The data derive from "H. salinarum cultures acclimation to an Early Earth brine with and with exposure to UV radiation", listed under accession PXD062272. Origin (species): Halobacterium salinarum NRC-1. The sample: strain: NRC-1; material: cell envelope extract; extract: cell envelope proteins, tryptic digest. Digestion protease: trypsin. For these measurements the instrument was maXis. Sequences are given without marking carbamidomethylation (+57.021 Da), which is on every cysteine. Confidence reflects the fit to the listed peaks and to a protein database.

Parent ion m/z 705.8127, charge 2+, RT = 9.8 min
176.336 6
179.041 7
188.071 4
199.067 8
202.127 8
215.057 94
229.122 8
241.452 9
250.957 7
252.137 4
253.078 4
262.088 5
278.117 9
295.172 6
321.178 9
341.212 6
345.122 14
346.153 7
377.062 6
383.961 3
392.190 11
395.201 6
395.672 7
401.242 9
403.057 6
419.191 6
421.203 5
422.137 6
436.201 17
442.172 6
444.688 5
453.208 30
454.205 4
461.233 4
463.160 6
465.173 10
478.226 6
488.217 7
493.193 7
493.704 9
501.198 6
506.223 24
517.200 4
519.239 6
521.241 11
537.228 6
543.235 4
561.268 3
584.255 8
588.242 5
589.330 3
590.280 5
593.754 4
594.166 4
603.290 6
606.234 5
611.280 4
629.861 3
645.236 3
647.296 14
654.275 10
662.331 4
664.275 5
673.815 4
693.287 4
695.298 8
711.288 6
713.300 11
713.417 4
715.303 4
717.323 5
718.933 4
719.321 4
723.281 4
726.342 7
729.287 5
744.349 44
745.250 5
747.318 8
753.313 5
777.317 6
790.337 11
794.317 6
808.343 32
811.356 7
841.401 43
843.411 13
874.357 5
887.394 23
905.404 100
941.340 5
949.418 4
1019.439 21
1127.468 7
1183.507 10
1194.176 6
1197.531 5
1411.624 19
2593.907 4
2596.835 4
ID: LDYNPPGAM[Oxidation]DSSK (99%)
Precursor mass error: -1.7 ppm
Matched intensity: 45%
Observed mass: 1409.611 Da
Peak labels: b2 (229.122), y3 (321.178), y8-H2O++ (395.672), y9-CH4SO++ (421.203), y4 (436.201), y9-NH3++ (444.688), y9++ (453.208), a4 (478.226), b4-H2O (488.217), b4 (506.223), y5-CH4SO (519.239), y6-CH4SO (590.280), y7-CH4SO (647.296), y6 (654.275), p-CH4SO++ (673.815), y7-H2O (693.287), y7 (711.288), y8-CH4SO (744.349), y8-H2O (790.337), y8 (808.343), b8-NH3 (811.356), y9-CH4SO (841.401), y9-H2O (887.394), y9 (905.404), y10 (1019.439)